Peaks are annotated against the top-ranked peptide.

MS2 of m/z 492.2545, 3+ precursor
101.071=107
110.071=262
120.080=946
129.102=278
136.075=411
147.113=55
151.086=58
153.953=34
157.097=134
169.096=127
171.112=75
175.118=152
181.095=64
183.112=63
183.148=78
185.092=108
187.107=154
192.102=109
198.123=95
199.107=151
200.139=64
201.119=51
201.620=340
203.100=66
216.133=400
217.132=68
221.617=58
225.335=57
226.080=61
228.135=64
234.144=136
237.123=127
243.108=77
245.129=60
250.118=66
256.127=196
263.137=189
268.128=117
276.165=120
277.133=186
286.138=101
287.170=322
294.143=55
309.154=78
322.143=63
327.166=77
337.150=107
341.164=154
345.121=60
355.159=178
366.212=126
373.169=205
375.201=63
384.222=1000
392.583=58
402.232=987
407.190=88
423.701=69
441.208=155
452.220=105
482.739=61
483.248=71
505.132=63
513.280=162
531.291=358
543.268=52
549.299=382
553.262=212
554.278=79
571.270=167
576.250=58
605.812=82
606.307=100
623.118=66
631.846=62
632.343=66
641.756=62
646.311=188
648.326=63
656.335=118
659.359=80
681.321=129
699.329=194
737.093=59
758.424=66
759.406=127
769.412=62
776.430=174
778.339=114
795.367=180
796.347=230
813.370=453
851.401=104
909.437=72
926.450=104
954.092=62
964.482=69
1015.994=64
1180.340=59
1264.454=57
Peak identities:
y1	147.113
y2	234.144
y4	402.232
y4²⁺	201.620
y5	549.299
y7	776.430
b2	185.092
b3	286.138
b4	373.169
b6	571.270
b7	699.329
b8	813.370
b9	926.450
y1-H2O	129.102
y2-H2O	216.133
y3-H2O	287.170
y4-H2O	384.222
y5-H2O	531.291
y7-H2O	758.424
y7-NH3	759.406
b3-H2O	268.128
b4-H2O	355.159
b6-H2O	553.262
b7-H2O	681.321
b8-H2O	795.367
b8-NH3	796.347
b9-NH3	909.437
a2	157.097
int. PA	169.096
int. PT-CO	171.112
int. PT-H2O	181.095
int. PT	199.107
int. NL-CO	200.139
int. FP-CO	217.132
int. NL	228.135
int. QN	243.108
int. FP	245.129
int. PAS	256.127
int. PTQ-H2O	309.154
int. PTQ	327.166
int. NLF	375.201
int. PTQN	441.208
imm Q	101.071
imm F	120.080
Best hit: SPTSPTQNLFPASK
Estimated confidence: 90%
Could also be: PSTSPTQNLFPASK, 5%
Two adjacent residues could be the other way round.
PTMs: none; Chemical formula: C65H103N17O22; Theoretical neutral mass: 1473.7464 Da; Precursor error: -3.2 ppm; Backbone bonds with an ion: 10 of 13; Precursor neutral mass: 1473.742 Da; Order not fixed by the main ion series: S1-P2, P5-T6, P11-A12

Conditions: Recorded for this sample: run type: standard. Which fragmentation method? HCD. Origin: chemical peptide synthesis.